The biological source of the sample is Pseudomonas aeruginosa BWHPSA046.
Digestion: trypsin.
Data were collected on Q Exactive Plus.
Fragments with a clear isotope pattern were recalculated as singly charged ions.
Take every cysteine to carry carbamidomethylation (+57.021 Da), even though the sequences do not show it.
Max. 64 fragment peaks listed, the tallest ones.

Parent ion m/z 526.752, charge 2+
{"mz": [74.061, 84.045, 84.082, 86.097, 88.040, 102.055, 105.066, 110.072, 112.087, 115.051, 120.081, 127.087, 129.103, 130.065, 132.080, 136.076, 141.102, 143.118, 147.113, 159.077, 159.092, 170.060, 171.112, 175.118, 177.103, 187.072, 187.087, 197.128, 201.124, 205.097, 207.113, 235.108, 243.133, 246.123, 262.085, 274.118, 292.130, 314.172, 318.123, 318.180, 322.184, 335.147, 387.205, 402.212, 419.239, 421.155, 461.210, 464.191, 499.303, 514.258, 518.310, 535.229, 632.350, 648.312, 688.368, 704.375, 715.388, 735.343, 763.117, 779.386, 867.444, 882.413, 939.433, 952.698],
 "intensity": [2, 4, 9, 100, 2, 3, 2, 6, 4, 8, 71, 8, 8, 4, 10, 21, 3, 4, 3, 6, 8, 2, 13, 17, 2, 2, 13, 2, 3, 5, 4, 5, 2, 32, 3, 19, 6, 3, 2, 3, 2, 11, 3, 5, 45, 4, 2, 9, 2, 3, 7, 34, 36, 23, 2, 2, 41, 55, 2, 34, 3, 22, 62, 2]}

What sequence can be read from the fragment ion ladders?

Neutral precursor mass: 1051.489 Da, from m/z 526.752 at charge 2+.

y ladder (C-terminus first), start = water + proton (19.018):
y1 175.118: +156.100 = R
y2 322.184: +147.066 = F
y3 419.239: +97.055 = P
y4 518.310: +99.071 = V
y5 632.350: +114.040 = N
y6 779.386: +147.036 = M(+15.99)
From the end of the y ladder to the whole peptide (MH+): 273.11 = a gap, perhaps C(+57.02) + L/I, or S + W

Start at 1.007 (a proton) and follow the b series from the N-terminus:
b2 274.118: +273.111 = a gap, perhaps C(+57.02) + L/I, or S + W
b3 421.155: +147.037 = M(+15.99)

That gives [273.111 Da]M(ox)NVPFR; these steps do not settle the rest.

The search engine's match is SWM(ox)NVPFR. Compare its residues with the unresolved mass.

273.111: SW, 273.111 by calculation
Total: 1051.491 Da calculated, 1051.489 Da from the precursor.

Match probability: 0.99
Marked peaks: 175.118 (y1) | 322.184 (y2) | 419.239 (y3) | 518.310 (y4) | 632.350 (y5) | 779.386 (y6) | 274.118 (b2) | 421.155 (b3) | 402.212 (y3-NH3) | 715.388 (y6-CH4SO) | 246.123 (a2) | 112.087 (imm R-NH3) | 120.081 (imm F) | 159.092 (imm W)